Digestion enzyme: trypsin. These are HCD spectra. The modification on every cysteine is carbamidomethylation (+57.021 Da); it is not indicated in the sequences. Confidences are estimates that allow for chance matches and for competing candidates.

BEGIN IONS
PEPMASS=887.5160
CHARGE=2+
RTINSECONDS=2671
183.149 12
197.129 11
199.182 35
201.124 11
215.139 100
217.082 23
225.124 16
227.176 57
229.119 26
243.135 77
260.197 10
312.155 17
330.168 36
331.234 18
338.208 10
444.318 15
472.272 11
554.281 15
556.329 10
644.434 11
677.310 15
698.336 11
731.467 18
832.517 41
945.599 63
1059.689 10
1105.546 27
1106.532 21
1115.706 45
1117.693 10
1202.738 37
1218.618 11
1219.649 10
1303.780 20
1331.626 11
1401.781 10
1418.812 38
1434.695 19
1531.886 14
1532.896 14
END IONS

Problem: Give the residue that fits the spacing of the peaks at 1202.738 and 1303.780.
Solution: Observed difference: 101.042. Matching residue: threonine (T). Residue mass: 101.048.

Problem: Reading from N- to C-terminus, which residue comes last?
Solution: Lysine, symbol K.

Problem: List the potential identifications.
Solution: EIIDTSGILTSSLLALK - 99%

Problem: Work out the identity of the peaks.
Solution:
m/z 215.139: a2+
m/z 243.135: b2+
m/z 945.599: y9+
m/z 1115.706: y11+
m/z 832.517: y8+
m/z 1418.812: y14+
m/z 1202.738: y12+
m/z 330.168: internal IDT
m/z 229.119: internal ID
m/z 217.082: internal DT
m/z 1303.780: y13+
m/z 731.467: y7+
m/z 331.234: y3+
m/z 312.155: internal IDT-H2O
m/z 225.124: b2-H2O+
m/z 554.281: b5-H2O+
m/z 444.318: y4+
m/z 1532.896: y15+ M+1
m/z 1531.886: y15+
m/z 698.336: b7-H2O+
m/z 201.124: internal SL
m/z 644.434: y6+
m/z 338.208: b3-H2O+
m/z 260.197: y2+
m/z 1401.781: y14-NH3+
Likely interfering peptide: ILLSEISDILNEASEK [z=2] - b2+ 227.176, y6+ 677.310, y10+ 1105.546, y11+ 1218.618, y13+ 1434.695